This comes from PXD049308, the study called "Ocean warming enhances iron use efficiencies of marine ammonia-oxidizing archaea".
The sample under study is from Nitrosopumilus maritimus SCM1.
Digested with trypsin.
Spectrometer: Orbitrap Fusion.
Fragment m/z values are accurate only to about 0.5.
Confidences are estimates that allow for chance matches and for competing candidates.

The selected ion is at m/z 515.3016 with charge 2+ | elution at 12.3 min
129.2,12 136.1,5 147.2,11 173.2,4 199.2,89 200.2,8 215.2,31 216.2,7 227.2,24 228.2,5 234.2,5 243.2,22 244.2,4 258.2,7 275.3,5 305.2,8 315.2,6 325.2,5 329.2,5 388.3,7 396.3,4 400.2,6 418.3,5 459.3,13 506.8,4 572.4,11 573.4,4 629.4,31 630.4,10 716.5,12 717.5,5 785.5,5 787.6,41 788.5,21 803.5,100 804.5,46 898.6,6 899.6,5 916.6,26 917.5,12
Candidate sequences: {"LLSSPNIASK": 0.99}
Monoisotopic mass: 1028.5866 Da
Mass error: +2.0 ppm
Matched intensity: 66%
Source protein: Phosphoribosylformylglycinamidine synthase subunit PurL (purL, A9A5G5)
Position in protein: 389-398
Protein's organism: Nitrosopumilus maritimus
Observed mass: 1028.589 Da
Order not fixed by the main ion series: P5-N6
Peak identities:
  129.2 y1-18
  147.2 y1
  199.2 a2
  227.2 b2
  234.2 y2
  305.2 y3
  315.2 y6^2+
  400.2 y4-18
  418.3 y4
  629.4 y6
  630.4 y6 isotope
  716.5 y7
  717.5 y7 isotope
  785.5 y8-18
  803.5 y8
  804.5 y8 isotope
  898.6 y9-18
  916.6 y9
  917.5 y9 isotope